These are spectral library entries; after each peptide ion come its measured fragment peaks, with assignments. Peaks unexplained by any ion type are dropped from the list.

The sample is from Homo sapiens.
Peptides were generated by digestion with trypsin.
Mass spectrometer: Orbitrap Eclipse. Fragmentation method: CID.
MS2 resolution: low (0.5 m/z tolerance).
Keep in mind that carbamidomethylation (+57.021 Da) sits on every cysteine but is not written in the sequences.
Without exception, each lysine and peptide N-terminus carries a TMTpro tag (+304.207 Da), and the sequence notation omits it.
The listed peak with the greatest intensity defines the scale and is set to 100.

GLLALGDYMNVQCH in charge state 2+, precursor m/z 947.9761
588.39 (55) (b3)
657.22 (31) (y5)
659.41 (89) (b4)
772.46 (87) (b5)
773.56 (32) (b5 13C)
1107.53 (51) (b8)
1123.33 (72) (y9)
1238.59 (49) (b9)
1307.44 (47) (y11)
1352.67 (56) (b10)
1451.72 (100) (b11)
1452.73 (28) (b11 13C)
1579.74 (54) (b12)
1580.76 (32) (b12 13C)
1739.72 (52) (b13)
1740.75 (40) (b13 13C)
ID confidence: 0.99

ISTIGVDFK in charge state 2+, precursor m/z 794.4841
418.27 (30) (b1)
451.36 (34) (y1)
505.32 (19) (b2)
588.36 (32) (b3-H2O)
598.40 (100) (y2)
606.42 (24) (b3)
701.41 (17) (b4-H2O)
713.38 (42) (y3)
719.47 (39) (b4)
776.53 (57) (b5)
777.72 (22) (b5 13C)
785.48 (23) (prec-H2O²⁺)
869.45 (67) (y5)
870.45 (23) (y5 13C)
875.56 (27) (b6)
982.58 (23) (y6)
990.61 (79) (b7)
991.57 (21) (b7 13C)
1083.58 (23) (y7)
1137.68 (22) (b8)
1170.60 (62) (y8)
1171.57 (17) (y8 13C)
ID confidence: 0.99